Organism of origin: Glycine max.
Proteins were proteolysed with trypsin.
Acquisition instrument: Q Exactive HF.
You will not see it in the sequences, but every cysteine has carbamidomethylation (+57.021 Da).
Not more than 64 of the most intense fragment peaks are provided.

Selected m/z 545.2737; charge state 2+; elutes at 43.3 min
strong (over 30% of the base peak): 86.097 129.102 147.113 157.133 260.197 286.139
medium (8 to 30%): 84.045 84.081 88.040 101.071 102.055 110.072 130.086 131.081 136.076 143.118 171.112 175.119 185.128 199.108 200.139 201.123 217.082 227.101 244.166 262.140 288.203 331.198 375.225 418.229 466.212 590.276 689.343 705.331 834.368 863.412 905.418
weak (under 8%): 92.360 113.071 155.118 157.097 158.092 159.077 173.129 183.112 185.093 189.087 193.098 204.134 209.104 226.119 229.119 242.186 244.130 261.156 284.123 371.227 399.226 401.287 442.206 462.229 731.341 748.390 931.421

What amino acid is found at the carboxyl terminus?
Lysine (K).

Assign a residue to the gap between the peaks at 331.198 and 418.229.
The gap is 87.031, which matches serine (S), residue mass 87.032.

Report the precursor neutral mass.
The expression (m/z − 1.00728) × 2 evaluates to 1088.533 Da.

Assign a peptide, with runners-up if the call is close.
ALSEVGDSPSK, probability 99%

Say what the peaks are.
m/z 84.045: imm(E-H2O)
m/z 84.081: imm(K-NH3)
m/z 86.097: imm(L/I)
m/z 88.040: imm(D)
m/z 102.055: imm(E)
m/z 129.102: y1-H2O
m/z 130.086: y1-NH3
m/z 147.113: y1
m/z 157.133: a2
m/z 185.128: b2
m/z 244.166: a3
m/z 286.139: internal EVG
m/z 331.198: y3
m/z 418.229: y4
m/z 590.276: y6
m/z 689.343: y7
m/z 905.418: y9

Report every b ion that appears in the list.
b2.